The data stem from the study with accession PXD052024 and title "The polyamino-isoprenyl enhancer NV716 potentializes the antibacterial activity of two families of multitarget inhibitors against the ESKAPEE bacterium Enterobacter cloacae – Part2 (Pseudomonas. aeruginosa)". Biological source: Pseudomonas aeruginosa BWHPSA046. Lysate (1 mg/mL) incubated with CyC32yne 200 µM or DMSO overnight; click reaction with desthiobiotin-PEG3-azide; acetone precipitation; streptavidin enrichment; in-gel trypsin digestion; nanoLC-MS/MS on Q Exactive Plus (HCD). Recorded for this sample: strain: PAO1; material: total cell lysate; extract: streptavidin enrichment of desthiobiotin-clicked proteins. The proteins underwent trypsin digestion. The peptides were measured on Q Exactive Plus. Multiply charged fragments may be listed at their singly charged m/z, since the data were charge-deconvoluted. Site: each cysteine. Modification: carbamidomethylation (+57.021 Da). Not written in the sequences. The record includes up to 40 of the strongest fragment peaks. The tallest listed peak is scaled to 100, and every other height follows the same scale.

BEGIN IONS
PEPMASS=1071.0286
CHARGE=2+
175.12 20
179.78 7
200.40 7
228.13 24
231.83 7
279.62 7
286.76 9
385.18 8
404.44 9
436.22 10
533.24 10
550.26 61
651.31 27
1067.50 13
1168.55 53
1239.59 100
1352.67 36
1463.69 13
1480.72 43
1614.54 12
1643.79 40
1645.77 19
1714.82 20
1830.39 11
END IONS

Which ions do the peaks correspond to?
175.12 is y1, 228.13 is b2, 533.24 is y4-NH3, 550.26 is y4, 651.31 is y5, 1067.50 is y9, 1168.55 is y10, 1239.59 is y11, 1352.67 is y12, 1480.72 is y13, 1643.79 is y14, 1714.82 is y15

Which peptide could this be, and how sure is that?
LNAQAYQLATTTDVTPYDR
Match confidence: 99%

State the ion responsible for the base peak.
The signal at m/z 1239.59 is annotated y11: the last 11 residues (ATTTDVTPYDR), charge 1+.

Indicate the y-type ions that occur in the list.
y1, y4, y5, y9, y10, y11, y12, y13, y14 and y15.

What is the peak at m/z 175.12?
The peak at m/z 175.12 is y1: the last residue (R), charge 1+.